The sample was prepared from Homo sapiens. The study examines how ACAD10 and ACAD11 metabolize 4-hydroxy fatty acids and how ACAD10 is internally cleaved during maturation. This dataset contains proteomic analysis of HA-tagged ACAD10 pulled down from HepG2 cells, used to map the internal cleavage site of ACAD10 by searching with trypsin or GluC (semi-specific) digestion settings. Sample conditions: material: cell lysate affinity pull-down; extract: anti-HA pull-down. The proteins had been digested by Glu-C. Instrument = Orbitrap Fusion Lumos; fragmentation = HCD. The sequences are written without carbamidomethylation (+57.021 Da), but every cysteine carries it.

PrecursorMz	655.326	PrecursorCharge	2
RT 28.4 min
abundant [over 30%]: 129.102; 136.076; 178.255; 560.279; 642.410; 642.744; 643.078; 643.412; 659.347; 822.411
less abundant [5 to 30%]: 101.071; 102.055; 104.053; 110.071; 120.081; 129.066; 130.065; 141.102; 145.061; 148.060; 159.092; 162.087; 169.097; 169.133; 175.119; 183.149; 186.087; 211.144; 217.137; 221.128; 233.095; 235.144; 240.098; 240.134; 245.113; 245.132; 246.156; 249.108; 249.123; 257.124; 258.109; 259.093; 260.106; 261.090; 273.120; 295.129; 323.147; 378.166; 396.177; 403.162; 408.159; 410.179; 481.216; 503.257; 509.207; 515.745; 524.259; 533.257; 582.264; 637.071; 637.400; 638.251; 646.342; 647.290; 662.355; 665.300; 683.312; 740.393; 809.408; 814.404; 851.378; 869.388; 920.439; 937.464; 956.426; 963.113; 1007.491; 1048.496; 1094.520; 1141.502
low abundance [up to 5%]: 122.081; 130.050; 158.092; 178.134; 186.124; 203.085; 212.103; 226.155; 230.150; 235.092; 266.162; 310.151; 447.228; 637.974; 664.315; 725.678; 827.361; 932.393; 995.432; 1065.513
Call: LMQQYLKEQE 0.99
PTMs: none | Chemical formula: C57H92N14O19S | Share of listed intensity explained: 18% | Backbone bonds with an ion: 6 of 9 | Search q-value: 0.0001 | Protein: Corepressor interacting with RBPJ 1 (CIR1, Q86X95) | Measured neutral mass: 1308.637 Da
Identified fragments: 101.071 imm. Q, 102.055 imm. E, 104.053 imm. M, 130.050 y1-H2O, 136.076 imm. Y, 148.060 y1, 217.137 a2, 245.132 b2, 258.109 y2-H2O, 259.093 y2-NH3, 524.259 y8-H2O++, 533.257 y4, 646.342 y5, 647.290 b5-NH3, 664.315 b5, 809.408 y6, 920.439 y7-NH3, 937.464 y7, 1048.496 y8-NH3, 1065.513 y8